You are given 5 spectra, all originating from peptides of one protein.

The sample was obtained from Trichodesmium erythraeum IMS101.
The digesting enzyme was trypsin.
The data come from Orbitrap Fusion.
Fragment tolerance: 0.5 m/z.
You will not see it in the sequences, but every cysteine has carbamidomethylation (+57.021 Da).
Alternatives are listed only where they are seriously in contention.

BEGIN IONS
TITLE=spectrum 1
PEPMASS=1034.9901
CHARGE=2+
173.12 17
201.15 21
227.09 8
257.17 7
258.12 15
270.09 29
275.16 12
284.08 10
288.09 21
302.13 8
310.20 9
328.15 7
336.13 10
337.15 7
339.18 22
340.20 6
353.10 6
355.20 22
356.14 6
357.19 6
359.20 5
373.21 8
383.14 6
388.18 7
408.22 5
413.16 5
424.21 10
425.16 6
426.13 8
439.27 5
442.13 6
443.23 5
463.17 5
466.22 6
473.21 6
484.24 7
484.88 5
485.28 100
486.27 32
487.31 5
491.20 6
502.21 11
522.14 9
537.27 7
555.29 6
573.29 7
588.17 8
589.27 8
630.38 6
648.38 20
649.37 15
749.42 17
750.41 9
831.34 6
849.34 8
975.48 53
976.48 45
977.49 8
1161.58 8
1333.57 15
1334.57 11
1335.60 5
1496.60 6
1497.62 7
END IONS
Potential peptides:
#1 AESITAYGDADPETYPLQK, probability 0.99
Fragment assignments: {"275.16": "y2", "388.18": "y3", "485.28": "y4", "648.38": "y5", "749.42": "y6", "975.48": "y8", "1161.58": "y10", "1333.57": "y12", "1496.60": "y13", "201.15": "b2", "288.09": "b3", "502.21": "b5", "573.29": "b6", "257.17": "y2-H2O", "258.12": "y2-NH3", "630.38": "y5-H2O", "270.09": "b3-H2O", "383.14": "b4-H2O", "484.24": "b5-H2O", "555.29": "b6-H2O", "173.12": "a2", "373.21": "a4", "486.27": "y4 iso1", "750.41": "y6 iso1", "1334.57": "y12 iso1", "1497.62": "y13 iso1"}

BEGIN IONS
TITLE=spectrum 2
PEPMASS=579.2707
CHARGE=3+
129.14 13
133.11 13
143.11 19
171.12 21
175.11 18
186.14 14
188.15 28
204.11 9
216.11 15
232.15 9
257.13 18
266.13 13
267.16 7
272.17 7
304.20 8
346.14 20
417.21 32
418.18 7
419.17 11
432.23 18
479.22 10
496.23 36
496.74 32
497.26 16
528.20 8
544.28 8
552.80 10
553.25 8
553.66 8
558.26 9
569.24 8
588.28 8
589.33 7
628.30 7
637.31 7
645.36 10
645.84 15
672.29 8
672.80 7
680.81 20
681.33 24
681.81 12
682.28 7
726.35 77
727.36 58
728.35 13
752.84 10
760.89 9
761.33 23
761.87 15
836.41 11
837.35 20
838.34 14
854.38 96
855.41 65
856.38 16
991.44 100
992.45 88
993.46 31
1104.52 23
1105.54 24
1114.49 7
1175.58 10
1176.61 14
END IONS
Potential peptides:
#1 NTCANAIHQFFQER, probability 0.99
Fragment assignments: {"175.11": "y1", "304.20": "y2", "432.23": "y3", "726.35": "y5", "854.38": "y6", "991.44": "y7", "496.23": "y7++", "1104.52": "y8", "552.80": "y8++", "1175.58": "y9", "588.28": "y9++", "645.36": "y10++", "681.33": "y11++", "761.33": "y12++", "216.11": "b2", "836.41": "y6-H2O", "837.35": "y6-NH3", "188.15": "a2", "419.17": "a4", "838.34": "y6-NH3 iso1", "855.41": "y6 iso1"}

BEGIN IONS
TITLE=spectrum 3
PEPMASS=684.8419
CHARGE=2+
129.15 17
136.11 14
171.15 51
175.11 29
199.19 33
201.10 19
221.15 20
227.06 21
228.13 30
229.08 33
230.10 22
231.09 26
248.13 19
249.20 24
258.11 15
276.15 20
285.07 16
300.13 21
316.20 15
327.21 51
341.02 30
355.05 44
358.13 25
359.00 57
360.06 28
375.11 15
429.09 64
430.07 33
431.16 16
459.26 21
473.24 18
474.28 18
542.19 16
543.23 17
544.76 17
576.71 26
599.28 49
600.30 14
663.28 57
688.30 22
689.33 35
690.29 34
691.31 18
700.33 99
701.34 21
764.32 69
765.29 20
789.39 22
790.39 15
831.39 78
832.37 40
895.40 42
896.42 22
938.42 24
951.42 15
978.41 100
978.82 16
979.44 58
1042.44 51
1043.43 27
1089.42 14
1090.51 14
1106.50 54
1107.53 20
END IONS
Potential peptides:
#1 VVQFMTGM[Oxidation]GNIR, probability 0.99
Fragment assignments: {"175.11": "y1", "459.26": "y4", "663.28": "y6", "764.32": "y7", "895.40": "y8", "1042.44": "y9", "199.19": "b2", "327.21": "b3", "474.28": "b4", "688.30": "b6-H2O", "689.33": "b6-NH3", "171.15": "a2", "765.29": "y7 iso1", "896.42": "y8 iso1", "1043.43": "y9 iso1"}

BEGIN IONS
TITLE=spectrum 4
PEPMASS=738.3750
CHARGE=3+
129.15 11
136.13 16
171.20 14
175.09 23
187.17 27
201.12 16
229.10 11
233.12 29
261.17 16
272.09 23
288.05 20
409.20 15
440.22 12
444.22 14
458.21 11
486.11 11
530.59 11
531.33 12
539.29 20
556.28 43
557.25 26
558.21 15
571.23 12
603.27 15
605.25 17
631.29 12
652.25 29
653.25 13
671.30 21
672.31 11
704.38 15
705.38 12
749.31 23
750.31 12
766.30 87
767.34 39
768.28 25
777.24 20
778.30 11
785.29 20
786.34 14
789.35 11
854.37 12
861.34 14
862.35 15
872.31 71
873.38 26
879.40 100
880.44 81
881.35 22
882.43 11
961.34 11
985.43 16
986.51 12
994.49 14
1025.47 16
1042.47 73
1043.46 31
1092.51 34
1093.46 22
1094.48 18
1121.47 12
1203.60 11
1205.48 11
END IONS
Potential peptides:
#1 IDKTVFETADTIINNSFER, probability 0.99
Fragment assignments: {"175.09": "y1", "652.25": "y5", "766.30": "y6", "879.40": "y7", "605.25": "y10++", "229.10": "b2", "458.21": "b4", "704.38": "b6", "749.31": "y6-NH3", "861.34": "y7-H2O", "862.35": "y7-NH3", "539.29": "b5-H2O", "201.12": "a2", "440.22": "b4-H2O or y7++", "653.25": "y5 iso1", "750.31": "y6-NH3 iso1", "767.34": "y6 iso1"}

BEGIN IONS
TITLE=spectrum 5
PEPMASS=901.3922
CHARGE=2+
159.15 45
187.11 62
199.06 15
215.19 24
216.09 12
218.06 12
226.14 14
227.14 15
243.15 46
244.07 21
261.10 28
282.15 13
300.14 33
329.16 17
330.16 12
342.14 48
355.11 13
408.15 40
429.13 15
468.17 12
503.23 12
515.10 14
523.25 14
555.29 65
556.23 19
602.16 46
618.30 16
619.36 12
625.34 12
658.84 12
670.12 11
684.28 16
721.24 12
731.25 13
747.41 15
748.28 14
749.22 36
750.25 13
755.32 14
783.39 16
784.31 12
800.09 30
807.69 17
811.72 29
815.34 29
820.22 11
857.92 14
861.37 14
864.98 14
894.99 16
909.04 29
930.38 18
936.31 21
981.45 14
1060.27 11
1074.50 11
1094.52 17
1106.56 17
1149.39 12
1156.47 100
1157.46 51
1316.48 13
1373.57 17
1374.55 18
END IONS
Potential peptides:
#1 SVLEGCPEDMEFFNK, probability 0.99
Fragment assignments: {"261.10": "y2", "408.15": "y3", "555.29": "y4", "684.28": "y5", "815.34": "y6", "930.38": "y7", "1156.47": "y9", "1316.48": "y10", "658.84": "y10++", "1373.57": "y11", "857.92": "y14++", "187.11": "b2", "300.14": "b3", "429.13": "b4", "243.15": "y2-H2O", "282.15": "b3-H2O", "468.17": "b5-H2O", "159.15": "a2", "618.30": "a6", "556.23": "y4 iso1", "1157.46": "y9 iso1", "1374.55": "y11 iso1"}

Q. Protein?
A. Asparagine--tRNA ligase (asnS, Q112U9).

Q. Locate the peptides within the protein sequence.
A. AESITAYGDADPETYPLQK (92-110), NTCANAIHQFFQER (139-152), SVLEGCPEDMEFFNK (273-287), IDKTVFETADTIINNSFER (289-307), VVQFMTGMGNIR (438-449).

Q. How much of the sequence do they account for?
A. Residues covered: 79; residues in the protein: 463; coverage: 17%.